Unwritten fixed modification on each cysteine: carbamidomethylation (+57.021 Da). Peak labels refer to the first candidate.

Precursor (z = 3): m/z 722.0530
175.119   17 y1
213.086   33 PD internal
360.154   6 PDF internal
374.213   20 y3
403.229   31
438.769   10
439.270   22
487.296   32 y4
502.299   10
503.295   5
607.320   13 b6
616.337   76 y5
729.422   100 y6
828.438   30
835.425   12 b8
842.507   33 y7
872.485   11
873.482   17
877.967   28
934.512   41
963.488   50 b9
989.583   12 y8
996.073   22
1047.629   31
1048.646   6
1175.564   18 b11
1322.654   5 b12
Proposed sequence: LDAVHAIDQPDFLIELAQR (99%)
Chemical formula: C97H154N26O30
Monoisotopic mass: 2163.1324 Da
Precursor error: +2.2 ppm
Explained intensity: 62%
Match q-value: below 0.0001
Source protein: Malto-oligosyltrehalose trehalohydrolase (treZ, Q88FN8)
Position in protein: 250-268
Protein's organism: Pseudomonas putida

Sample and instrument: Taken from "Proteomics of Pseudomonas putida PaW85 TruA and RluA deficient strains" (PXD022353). The sample originates from Pseudomonas putida KT2440. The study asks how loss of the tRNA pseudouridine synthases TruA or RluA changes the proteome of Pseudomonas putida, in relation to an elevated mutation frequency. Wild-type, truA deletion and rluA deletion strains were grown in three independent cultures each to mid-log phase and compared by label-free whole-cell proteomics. Conditions of this sample: strain: PaW85 (KT2440 isogenic); material: whole cells; genotype: rluA deletion; medium: M9 glucose + casamino acids; time: mid-log phase. Cleaved with trypsin. Instrument: LTQ Orbitrap XL.